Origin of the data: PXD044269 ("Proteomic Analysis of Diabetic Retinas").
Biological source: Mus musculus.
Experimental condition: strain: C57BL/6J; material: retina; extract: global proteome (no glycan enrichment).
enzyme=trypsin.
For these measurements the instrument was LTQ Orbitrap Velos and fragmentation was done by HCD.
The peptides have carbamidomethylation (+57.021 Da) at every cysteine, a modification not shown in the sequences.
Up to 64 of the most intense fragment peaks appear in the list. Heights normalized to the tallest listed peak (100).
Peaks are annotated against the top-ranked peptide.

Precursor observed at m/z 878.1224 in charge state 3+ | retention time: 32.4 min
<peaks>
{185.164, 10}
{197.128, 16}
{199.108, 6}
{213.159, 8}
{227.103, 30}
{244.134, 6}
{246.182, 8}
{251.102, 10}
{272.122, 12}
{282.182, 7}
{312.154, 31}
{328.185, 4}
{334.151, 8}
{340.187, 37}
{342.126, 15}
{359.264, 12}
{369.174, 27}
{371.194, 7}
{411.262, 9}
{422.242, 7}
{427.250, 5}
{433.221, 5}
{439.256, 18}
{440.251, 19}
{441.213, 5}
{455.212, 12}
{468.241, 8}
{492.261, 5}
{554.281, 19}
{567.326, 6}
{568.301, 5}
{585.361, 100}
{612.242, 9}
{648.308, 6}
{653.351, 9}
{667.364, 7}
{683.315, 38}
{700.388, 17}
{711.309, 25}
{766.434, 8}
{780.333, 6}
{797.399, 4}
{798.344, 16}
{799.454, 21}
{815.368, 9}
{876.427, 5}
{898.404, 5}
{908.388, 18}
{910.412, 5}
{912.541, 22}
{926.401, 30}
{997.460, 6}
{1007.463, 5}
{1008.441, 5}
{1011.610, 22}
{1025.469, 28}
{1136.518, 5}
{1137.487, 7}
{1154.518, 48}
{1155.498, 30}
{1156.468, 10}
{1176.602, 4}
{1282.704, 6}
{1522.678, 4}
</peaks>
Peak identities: 246.182 -> y2 | 359.264 -> y3 | 585.361 -> y5 | 700.388 -> y6 | 799.454 -> y7 | 912.541 -> y8 | 1011.610 -> y9 | 612.242 -> b5 | 711.309 -> b6 | 798.344 -> b7 | 926.401 -> b8 | 1025.469 -> b9 | 1154.518 -> b10 | 1522.678 -> b14 | 780.333 -> b7-H2O | 908.388 -> b8-H2O | 1007.463 -> b9-H2O | 1008.441 -> b9-NH3 | 1137.487 -> b10-NH3 | 683.315 -> a6 | 898.404 -> a8 | 185.164 -> internal-VL-CO | 197.128 -> internal-PV | 199.108 -> internal-EP-CO | 213.159 -> internal-VL | 227.103 -> internal-EP | 272.122 -> internal-VDG | 312.154 -> internal-PVD | 328.185 -> internal-LVD | 340.187 -> internal-PEL | 369.174 -> internal-PVDG | 371.194 -> internal-VDGV | 439.256 -> internal-PELV | 455.212 -> internal-DPEL
Likeliest peptide: D[-18.0106]YVDHVSQVEPVDGVVLVDPELVK
Probability: 45%
Other possibilities: DYVD[-18.0106]HVSQVEPVDGVVLVDPELVK (confidence 40%)
Protein's organism: Mus musculus
Observed mass: 2631.345 Da